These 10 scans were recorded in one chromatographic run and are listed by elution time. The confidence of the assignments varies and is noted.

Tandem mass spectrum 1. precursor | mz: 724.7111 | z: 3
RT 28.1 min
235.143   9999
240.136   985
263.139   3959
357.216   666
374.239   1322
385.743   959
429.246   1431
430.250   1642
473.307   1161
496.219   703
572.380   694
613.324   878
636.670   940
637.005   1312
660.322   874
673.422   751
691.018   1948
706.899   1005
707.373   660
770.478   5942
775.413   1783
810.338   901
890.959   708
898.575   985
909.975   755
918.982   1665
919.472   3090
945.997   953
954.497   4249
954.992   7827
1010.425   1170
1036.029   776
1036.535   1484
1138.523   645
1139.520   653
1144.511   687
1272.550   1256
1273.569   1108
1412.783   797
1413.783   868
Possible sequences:
#1 VYAGTEHGQ[Deamidated]EAQKPTVVNLK at M+2, probability 0.60
#2 VYAGTEHGQEAQ[Deamidated]KPTVVNLK at M+2, probability 0.30
Measured neutral mass: 2171.111 Da (M+2 peak)
What each peak is for the leading candidate: 374.239 (y3); 473.307 (y4); 572.380 (y5); 673.422 (y6); 770.478 (y7); 385.743 (y7^2); 898.575 (y8); 1412.783 (y13); 706.899 (y13^2); 775.413 (y14^2); 918.982 (y17^2); 954.497 (y18^2); 636.670 (y18^3); 1036.029 (y19^2); 691.018 (y19^3); 263.139 (b2); 1144.511 (b11); 1272.550 (b12); 357.216 (y3-NH3); 909.975 (y17-H2O^2); 945.997 (y18-NH3^2); 235.143 (a2); 637.005 (y18^3 isotope); 954.992 (y18^2 isotope); 1036.535 (y19^2 isotope); 1413.783 (y13 isotope)

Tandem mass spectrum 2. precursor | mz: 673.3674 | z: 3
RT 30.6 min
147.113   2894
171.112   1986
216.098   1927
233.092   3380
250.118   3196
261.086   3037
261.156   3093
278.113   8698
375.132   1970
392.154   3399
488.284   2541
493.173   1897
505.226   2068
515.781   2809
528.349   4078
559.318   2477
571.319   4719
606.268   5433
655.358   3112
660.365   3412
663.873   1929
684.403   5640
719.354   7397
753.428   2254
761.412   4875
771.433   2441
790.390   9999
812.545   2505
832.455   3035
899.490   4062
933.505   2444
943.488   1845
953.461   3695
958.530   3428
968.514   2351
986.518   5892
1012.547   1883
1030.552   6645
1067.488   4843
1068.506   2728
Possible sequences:
#1 VRVN[Deamidated]TISQSPTATTAGQGVK at M+2, probability 0.90
Molecular formula: C84H146N26O31
Measured neutral mass: 2017.080 Da (M+2 peak)
What each peak is: 147.113 (y1); 488.284 (y5); 559.318 (y6); 660.365 (y7); 761.412 (y8); 832.455 (y9); 933.505 (y10); 1030.552 (y11); 515.781 (y11^2); 571.319 (b5); 684.403 (b6); 771.433 (b7); 899.490 (b8); 986.518 (b9); 1012.547 (y11-H2O); 753.428 (b7-H2O); 968.514 (b9-H2O); 958.530 (a9); 216.098 (int(SQ))

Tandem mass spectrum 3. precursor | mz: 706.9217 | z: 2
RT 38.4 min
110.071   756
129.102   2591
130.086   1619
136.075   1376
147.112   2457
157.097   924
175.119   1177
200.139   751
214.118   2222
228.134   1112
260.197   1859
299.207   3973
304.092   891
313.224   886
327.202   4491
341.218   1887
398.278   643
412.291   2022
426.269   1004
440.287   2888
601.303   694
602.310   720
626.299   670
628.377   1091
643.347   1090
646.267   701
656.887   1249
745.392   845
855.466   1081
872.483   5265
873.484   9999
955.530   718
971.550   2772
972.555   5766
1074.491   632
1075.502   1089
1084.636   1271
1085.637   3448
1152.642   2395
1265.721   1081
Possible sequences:
#1 VGGLIVPTREEIK at M+2, probability 0.99
Molecular formula: C63H111N17O19
Measured neutral mass: 1411.829 Da (M+2 peak)
What each peak is: 147.112 (y1); 260.197 (y2); 872.483 (y7); 971.550 (y8); 1084.636 (y9); 157.097 (b2); 214.118 (b3); 327.202 (b4); 440.287 (b5); 130.086 (y1-NH3); 129.102 (a2); 299.207 (a4); 412.291 (a5); 228.134 (int(GGL)); 341.218 (int(GGLI)); 873.484 (y7 isotope); 972.555 (y8 isotope); 1085.637 (y9 isotope)

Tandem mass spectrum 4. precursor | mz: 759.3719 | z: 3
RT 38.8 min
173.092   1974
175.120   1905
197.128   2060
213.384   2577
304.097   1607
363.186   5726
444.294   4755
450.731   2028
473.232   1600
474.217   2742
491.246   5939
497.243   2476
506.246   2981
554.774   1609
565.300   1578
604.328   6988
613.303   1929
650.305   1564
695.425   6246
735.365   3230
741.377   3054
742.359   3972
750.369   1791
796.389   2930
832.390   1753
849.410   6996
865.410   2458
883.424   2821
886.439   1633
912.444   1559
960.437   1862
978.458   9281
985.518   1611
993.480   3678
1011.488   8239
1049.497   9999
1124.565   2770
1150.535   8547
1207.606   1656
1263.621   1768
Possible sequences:
#1 VSGLHASSGSQLTAENMIQSEK at M+2, probability 0.99
Molecular formula: C93H156N28O36S
Measured neutral mass: 2275.094 Da (M+2 peak)
What each peak is: 363.186 (y3); 491.246 (y4); 604.328 (y5); 735.365 (y6); 849.410 (y7); 978.458 (y8); 1049.497 (y9); 1150.535 (y10); 1263.621 (y11); 565.300 (b6); 796.389 (b9); 883.424 (b10); 1011.488 (b11); 506.246 (b11^2); 1124.565 (b12); 613.303 (b13^2); 173.092 (y3-H2O^2); 473.232 (y4-H2O); 474.217 (y4-NH3); 832.390 (y7-NH3); 960.437 (y8-H2O); 865.410 (b10-H2O); 993.480 (b11-H2O); 497.243 (b11-H2O^2); 1207.606 (b13-H2O)

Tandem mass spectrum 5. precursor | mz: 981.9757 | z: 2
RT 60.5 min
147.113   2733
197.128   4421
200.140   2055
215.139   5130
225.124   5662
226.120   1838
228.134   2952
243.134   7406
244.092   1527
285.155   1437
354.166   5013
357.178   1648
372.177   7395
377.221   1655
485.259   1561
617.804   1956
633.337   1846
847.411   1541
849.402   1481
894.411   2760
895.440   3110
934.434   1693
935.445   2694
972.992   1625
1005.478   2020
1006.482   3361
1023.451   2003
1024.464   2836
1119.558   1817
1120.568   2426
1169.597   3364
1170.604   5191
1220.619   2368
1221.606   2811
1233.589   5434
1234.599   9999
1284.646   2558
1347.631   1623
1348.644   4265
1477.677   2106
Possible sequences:
#1 EIELENPLENM[Oxidation]GAQMVK at M+2, probability 0.99
Molecular formula: C82H137N21O30S2
Measured neutral mass: 1961.937 Da (M+2 peak)
What each peak is: 147.113 (y1); 377.221 (y3); 633.337 (y6); 894.411 (y8); 1023.451 (y9); 1233.589 (y11); 1347.631 (y12); 243.134 (b2); 372.177 (b3); 485.259 (b4); 1169.597 (y11-CH4SO); 225.124 (b2-H2O); 354.166 (b3-H2O); 215.139 (a2); 244.092 (int(EN)); 357.178 (int(LEN)); 1170.604 (y11-CH4SO isotope); 1234.599 (y11 isotope); 1348.644 (y12 isotope)

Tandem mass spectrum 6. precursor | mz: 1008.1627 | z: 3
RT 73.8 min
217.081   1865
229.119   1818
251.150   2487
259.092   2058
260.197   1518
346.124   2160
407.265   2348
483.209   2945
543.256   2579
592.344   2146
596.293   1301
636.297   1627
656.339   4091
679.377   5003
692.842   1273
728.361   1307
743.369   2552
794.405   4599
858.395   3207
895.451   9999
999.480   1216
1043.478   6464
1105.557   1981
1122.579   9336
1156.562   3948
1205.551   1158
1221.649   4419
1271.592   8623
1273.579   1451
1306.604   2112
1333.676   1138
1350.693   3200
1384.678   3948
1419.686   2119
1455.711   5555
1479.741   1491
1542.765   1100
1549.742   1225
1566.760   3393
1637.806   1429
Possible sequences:
#1 HLYELSDGQIDLASEEVNLTDSGQFLK at M+1, probability 0.99
Molecular formula: C132H205N33O48
Measured neutral mass: 3021.466 Da (M+1 peak)
What each peak is: 260.197 (y2); 407.265 (y3); 592.344 (y5); 679.377 (y6); 794.405 (y7); 895.451 (y8); 1122.579 (y10); 1221.649 (y11); 1350.693 (y12); 1479.741 (y13); 1566.760 (y14); 1637.806 (y15); 251.150 (b2); 543.256 (b4); 656.339 (b5); 743.369 (b6); 858.395 (b7); 1043.478 (b9); 1156.562 (b10); 1271.592 (b11); 636.297 (b11^2); 1384.678 (b12); 692.842 (b12^2); 1455.711 (b13); 728.361 (b13^2); 1105.557 (y10-NH3); 1333.676 (y12-NH3); 1549.742 (y14-NH3); 217.081 (int(SE)); 229.119 (int(ID)); 259.092 (int(EE)); 346.124 (int(SEE))

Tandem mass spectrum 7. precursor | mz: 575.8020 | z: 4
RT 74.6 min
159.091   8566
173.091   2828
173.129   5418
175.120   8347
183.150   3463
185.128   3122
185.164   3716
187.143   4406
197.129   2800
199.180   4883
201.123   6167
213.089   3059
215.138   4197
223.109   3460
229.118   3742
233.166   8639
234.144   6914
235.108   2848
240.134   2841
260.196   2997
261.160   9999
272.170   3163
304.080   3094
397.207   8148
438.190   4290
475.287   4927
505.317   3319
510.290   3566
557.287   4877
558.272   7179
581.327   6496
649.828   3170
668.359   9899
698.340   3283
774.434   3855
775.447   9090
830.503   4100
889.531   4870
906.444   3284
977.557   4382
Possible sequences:
#1 WNHIFNDKLFSNLSAIYSK at M+3, probability 0.90
Molecular formula: C108H157N27O29
Measured neutral mass: 2299.179 Da (M+3 peak)
What each peak is: 234.144 (y2); 397.207 (y3); 510.290 (y4); 581.327 (y5); 668.359 (y6); 438.190 (b3); 698.340 (b5); 159.091 (Imm-W)

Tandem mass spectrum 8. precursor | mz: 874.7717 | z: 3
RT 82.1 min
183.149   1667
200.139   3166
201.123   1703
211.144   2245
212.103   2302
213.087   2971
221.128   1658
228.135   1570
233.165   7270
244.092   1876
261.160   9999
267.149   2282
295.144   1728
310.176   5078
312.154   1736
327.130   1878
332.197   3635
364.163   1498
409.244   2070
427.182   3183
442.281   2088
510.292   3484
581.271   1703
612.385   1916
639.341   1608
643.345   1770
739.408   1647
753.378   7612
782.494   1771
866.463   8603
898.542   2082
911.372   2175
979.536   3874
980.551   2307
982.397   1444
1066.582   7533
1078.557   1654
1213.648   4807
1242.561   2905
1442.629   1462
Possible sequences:
#1 LFAPDVN[Deamidated]GNTETFFSLLNETVYK at M+2, probability 0.55
#2 LFAPDVNGNTETFFSLLNETVYK at M+3, probability 0.20
#3 LFAPDVNGN[Deamidated]TETFFSLLNETVYK at M+2, probability 0.15
Measured neutral mass: 2621.293 Da (M+2 peak)
What each peak is for the leading candidate: 310.176 (y2); 409.244 (y3); 510.292 (y4); 639.341 (y5); 753.378 (y6); 866.463 (y7); 1066.582 (y9); 1213.648 (y10); 261.160 (b2); 332.197 (b3); 643.345 (b6); 1242.561 (b12-H2O); 233.165 (a2); 200.139 (int(LN-CO)); 201.123 (int(SL)); 213.087 (int(PD)); 228.135 (int(LN)); 244.092 (int(NE)); 267.149 (int(FF-CO)); 295.144 (int(FF)); 312.154 (int(PDV)); 427.182 (int(PDVN[Deamidated]))

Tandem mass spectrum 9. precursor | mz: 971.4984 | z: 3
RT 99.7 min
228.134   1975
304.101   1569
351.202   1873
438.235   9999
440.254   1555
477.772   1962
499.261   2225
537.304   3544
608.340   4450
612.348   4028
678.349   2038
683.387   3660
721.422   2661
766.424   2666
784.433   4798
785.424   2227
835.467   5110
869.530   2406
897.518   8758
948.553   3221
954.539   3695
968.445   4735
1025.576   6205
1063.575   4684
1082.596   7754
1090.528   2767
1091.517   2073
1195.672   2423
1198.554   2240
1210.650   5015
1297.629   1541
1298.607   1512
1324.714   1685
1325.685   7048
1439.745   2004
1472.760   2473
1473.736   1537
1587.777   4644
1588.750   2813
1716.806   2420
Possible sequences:
#1 RNVEIATIGAGLEDFDFDLNLAVSGFK at M+1, probability 0.99
Molecular formula: C131H203N33O42
Measured neutral mass: 2911.473 Da (M+1 peak)
What each peak is: 351.202 (y3); 438.235 (y4); 537.304 (y5); 608.340 (y6); 721.422 (y7); 835.467 (y8); 948.553 (y9); 1063.575 (y10); 1210.650 (y11); 1325.685 (y12); 1472.760 (y13); 1587.777 (y14); 1716.806 (y15); 499.261 (b4); 612.348 (b5); 683.387 (b6); 784.433 (b7); 897.518 (b8); 954.539 (b9); 477.772 (b9^2); 1025.576 (b10); 1082.596 (b11); 1195.672 (b12); 1324.714 (b13); 1439.745 (b14); 766.424 (b7-H2O); 440.254 (b8-H2O^2); 228.134 (int(LN))

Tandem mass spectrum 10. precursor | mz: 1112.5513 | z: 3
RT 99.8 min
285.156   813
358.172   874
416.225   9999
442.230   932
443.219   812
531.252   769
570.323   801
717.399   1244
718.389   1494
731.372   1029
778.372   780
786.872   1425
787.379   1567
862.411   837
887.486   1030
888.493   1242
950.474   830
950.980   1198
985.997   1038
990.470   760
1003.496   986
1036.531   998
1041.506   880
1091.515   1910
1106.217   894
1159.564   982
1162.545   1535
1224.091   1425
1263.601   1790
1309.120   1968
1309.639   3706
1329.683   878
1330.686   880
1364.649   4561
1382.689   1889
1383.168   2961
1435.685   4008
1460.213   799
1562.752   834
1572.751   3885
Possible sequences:
#1 VLN[Deamidated]DKFGIEEALMTTVHATTATQMTVDGPSR at M+1, probability 0.90
Molecular formula: C142H232N38O50S2
Measured neutral mass: 3334.632 Da (M+1 peak)
What each peak is: 416.225 (y4); 531.252 (y5); 731.372 (y7); 862.411 (y8); 990.470 (y9); 1091.515 (y10); 1162.545 (y11); 1263.601 (y12); 1364.649 (y13); 1435.685 (y14); 1572.751 (y15); 786.872 (y15^2); 1159.564 (y22^2); 1224.091 (y23^2); 1309.120 (y25^2); 1382.689 (y26^2); 1041.506 (y29^3); 443.219 (b4); 718.389 (b6); 888.493 (b8); 1330.686 (b12); 1562.752 (b14); 950.474 (b17^2); 985.997 (b18^2); 1036.531 (b19^2); 1460.213 (b27^2); 778.372 (y15-NH3^2); 1106.217 (precursor-H2O^3); 787.379 (y15^2 isotope); 950.980 (b17^2 isotope)

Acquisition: Species sampled: Maribacter sp. MAR_2009_72. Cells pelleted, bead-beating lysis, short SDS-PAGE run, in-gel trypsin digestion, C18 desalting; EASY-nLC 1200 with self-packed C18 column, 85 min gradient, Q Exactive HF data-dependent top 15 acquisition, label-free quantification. Experimental condition: strain: MAR_2009_72 (DSM 29384); material: cells; medium: HaHa_100V with 0.3 g/L casamino acids; treatment: galactose; dose: 2 g/L; time: harvest at OD600 0.25. Proteolytic enzyme: trypsin. Recorded with HCD fragmentation (instrument: Q Exactive HF).